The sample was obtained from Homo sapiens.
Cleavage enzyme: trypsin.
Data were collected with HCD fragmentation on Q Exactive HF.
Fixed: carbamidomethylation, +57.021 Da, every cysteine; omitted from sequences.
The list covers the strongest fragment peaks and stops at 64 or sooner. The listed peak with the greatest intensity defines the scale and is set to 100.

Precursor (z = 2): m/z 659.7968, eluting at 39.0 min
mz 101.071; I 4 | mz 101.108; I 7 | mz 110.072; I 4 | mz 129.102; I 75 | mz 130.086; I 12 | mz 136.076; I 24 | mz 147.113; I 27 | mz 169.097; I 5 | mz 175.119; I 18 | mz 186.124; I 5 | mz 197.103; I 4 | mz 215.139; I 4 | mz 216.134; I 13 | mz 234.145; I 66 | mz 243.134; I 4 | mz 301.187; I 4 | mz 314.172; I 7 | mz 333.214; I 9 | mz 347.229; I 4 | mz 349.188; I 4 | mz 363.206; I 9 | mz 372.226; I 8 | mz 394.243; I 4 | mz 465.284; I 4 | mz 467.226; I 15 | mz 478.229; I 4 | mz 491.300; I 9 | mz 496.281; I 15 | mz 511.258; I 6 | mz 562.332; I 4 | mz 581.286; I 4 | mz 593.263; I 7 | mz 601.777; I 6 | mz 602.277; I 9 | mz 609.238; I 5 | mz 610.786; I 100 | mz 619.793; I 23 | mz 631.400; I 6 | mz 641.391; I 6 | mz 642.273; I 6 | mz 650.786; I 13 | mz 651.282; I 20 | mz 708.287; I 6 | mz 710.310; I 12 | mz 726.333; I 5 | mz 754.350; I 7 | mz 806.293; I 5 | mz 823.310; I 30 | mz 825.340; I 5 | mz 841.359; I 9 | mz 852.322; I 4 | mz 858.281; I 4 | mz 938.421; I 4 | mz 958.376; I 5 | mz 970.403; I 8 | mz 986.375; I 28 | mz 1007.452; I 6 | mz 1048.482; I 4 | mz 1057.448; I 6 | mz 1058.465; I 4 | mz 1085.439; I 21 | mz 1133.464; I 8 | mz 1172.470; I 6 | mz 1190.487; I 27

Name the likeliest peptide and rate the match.
KGYEDDDYVSK
Confidence: 99%
Could also be: n/a

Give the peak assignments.
y_1 = 147.11; y_2 = 234.15; y_3 = 333.21; y_4 = 496.28; y_6 = 726.33; y_7 = 841.36; y_8 = 970.40; y_9 = 1133.46; y_10 = 1190.49; b_2 = 186.12; b_3 = 349.19; b_4 = 478.23; b_5 = 593.26; b_6 = 708.29; b_7 = 823.31; b_8 = 986.38; b_9 = 1085.44; b_10 = 1172.47; y_1-H2O = 129.10; y_1-NH3 = 130.09; y_2-H2O = 216.13; b_2-NH3 = 169.10; a_1 = 101.11; a_8 = 958.38; a_9 = 1057.45; precursor-H2O^2 = 650.79; precursor-NH3^2 = 651.28; imm. Y = 136.08

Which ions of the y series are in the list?
y1, y2, y3, y4, y6, y7, y8, y9 and y10.

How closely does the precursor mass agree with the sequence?
Theoretical m/z 659.7935; mass error +5.0 ppm.